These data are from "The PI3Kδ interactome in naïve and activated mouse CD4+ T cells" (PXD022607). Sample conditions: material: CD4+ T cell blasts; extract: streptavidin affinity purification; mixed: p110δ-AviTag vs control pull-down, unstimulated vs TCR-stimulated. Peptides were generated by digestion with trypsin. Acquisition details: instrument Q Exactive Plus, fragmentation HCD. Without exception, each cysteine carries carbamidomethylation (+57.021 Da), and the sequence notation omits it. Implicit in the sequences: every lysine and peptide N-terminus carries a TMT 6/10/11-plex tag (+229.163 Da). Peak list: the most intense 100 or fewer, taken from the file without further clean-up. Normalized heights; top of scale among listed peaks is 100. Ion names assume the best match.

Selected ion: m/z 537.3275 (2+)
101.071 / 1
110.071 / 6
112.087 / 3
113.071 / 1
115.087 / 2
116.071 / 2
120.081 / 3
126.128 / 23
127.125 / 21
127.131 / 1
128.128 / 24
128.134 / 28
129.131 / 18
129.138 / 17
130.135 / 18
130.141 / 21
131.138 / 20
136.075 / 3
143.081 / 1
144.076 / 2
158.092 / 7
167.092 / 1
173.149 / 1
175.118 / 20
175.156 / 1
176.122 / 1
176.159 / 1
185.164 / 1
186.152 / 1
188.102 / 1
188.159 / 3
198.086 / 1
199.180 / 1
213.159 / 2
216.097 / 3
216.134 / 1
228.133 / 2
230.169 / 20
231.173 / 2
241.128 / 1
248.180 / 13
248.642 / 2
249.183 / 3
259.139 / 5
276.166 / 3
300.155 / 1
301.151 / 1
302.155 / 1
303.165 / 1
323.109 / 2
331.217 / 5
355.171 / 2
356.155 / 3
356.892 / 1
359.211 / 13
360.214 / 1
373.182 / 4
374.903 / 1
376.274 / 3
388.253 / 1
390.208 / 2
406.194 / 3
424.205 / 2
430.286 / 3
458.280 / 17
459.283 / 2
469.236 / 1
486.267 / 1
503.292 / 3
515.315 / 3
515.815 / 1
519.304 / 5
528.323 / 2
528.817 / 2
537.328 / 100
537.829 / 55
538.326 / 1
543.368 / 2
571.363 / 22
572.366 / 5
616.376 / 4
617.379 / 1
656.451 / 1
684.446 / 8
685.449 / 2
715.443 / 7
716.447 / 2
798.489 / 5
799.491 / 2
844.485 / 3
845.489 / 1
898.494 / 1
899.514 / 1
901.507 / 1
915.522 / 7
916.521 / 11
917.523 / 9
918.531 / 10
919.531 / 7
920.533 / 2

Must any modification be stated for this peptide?
No modification to report.

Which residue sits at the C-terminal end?
Residue: arginine (R).

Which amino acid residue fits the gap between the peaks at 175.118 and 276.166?
A residue mass of 101.048, that of threonine (T), matches the observed gap of 101.048.

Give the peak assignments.
175.118 = y_1, 276.166 = y_2, 390.208 = y_3, 503.292 = y_4, 616.376 = y_5, 715.443 = y_6, 359.211 = b_1, 458.280 = b_2, 571.363 = b_3, 684.446 = b_4, 798.489 = b_5, 158.092 = y_1-NH3, 259.139 = y_2-NH3, 373.182 = y_3-NH3, 486.267 = y_4-NH3, 331.217 = a_1, 430.286 = a_2, 543.368 = a_3, 656.451 = a_4, 528.323 = precursor-H2O++, 528.817 = precursor-NH3++, 537.328 = precursor++, 185.164 = int(VI-CO), 188.102 = int(NT-CO), 198.086 = int(NT-H2O), 213.159 = int(VI), 216.097 = int(NT), 228.133 = int(IN), 112.087 = immonium R-NH3, 230.169 = tag ion, 126.128 = tag reporter, 127.125 = tag reporter, 127.131 = tag reporter, 128.128 = tag reporter, 128.134 = tag reporter, 129.131 = tag reporter, 129.138 = tag reporter, 130.135 = tag reporter, 130.141 = tag reporter, 131.138 = tag reporter, 176.122 = y_1 isotope, 231.173 = tag ion isotope, 360.214 = b_1 isotope, 459.283 = b_2 isotope, 537.829 = precursor++ isotope, 538.326 = precursor++ 2nd isotope, 572.366 = b_3 isotope, 617.379 = y_5 isotope, 685.449 = b_4 isotope, 716.447 = y_6 isotope, 799.491 = b_5 isotope

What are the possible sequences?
{"EVIINTR": "very high, 99%"}

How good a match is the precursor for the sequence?
m/z (calc) = 537.3295; error = -3.6 ppm.

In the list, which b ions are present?
b1, b2, b3, b4 and b5.

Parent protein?
Propionyl-CoA carboxylase alpha chain, mitochondrial (Pcca, Q91ZA3), residues 483 to 489.

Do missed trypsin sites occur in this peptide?
None were missed.